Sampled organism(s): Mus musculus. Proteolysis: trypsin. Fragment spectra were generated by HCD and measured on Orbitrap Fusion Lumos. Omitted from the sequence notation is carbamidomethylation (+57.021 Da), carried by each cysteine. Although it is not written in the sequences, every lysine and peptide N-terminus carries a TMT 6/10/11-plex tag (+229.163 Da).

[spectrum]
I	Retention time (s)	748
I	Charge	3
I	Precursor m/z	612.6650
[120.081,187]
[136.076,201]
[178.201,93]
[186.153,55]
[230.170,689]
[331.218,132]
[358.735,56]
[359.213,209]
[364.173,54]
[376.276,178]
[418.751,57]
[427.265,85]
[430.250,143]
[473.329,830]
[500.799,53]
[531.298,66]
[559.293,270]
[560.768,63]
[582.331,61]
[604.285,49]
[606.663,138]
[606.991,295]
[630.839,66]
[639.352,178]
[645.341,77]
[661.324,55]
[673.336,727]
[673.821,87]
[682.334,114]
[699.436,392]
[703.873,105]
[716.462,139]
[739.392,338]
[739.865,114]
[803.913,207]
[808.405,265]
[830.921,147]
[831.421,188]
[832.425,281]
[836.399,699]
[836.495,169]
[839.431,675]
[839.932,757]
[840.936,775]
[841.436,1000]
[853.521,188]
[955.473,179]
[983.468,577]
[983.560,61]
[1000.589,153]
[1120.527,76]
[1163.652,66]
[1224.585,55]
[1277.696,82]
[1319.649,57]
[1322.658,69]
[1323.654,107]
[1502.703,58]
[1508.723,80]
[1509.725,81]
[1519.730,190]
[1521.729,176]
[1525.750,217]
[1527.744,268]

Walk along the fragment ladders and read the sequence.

Precursor (3+) at m/z 612.6650: neutral mass 1834.973 Da.

y ions read from the C-terminal end; the starting point is water plus a proton (19.018):
y1 376.276: +357.258 = K(+229.16)
y2 473.329: +97.053 = P
y4 716.462: +243.133 = a gap (could be R + S, in either order)
y5 853.521: +137.059 = H
y6 1000.589: +147.068 = F
y7 1163.652: +163.063 = Y
y8 1277.696: +114.044 = N
Remainder from the last y ion to MH+: 558.28 = a gap, left open

b ladder, read from the N-terminal end, beginning with a proton (1.007):
b1 359.213: +358.206 = E with the terminal +229.16
b2 430.250: +71.037 = A
b3 559.293: +129.043 = E
b4 673.336: +114.043 = N
b5 836.399: +163.063 = Y
b6 983.468: +147.069 = F
b7 1120.527: +137.059 = H

The steps fix EAENYFH<gap 243.133>PK, where a mass stands for residues that they leave open.

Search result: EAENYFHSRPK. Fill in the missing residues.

- SR: calculated 243.133, observed 243.133
Peptide mass: 1834.973 Da (calculated).

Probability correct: 0.99
Explained peaks: 376.276: y1 | 473.329: y2 | 716.462: y4 | 358.735: y4²⁺ | 853.521: y5 | 427.265: y5²⁺ | 1000.589: y6 | 500.799: y6²⁺ | 1163.652: y7 | 582.331: y7²⁺ | 1277.696: y8 | 639.352: y8²⁺ | 703.873: y9²⁺ | 739.392: y10²⁺ | 359.213: b1 | 430.250: b2 | 559.293: b3 | 673.336: b4 | 836.399: b5 | 983.468: b6 | 1120.527: b7 | 560.768: b7²⁺ | 604.285: b8²⁺ | 682.334: b9²⁺ | 699.436: y4-NH3 | 836.495: y5-NH3 | 418.751: y5-NH3²⁺ | 983.560: y6-NH3 | 630.839: y8-NH3²⁺ | 673.821: b9-NH3²⁺ | 331.218: a1 | 531.298: a3 | 645.341: a4 | 808.405: a5 | 955.473: a6 | 606.663: p-H2O³⁺ | 606.991: p-NH3³⁺ | 120.081: F immonium | 136.076: Y immonium | 230.170: tag ion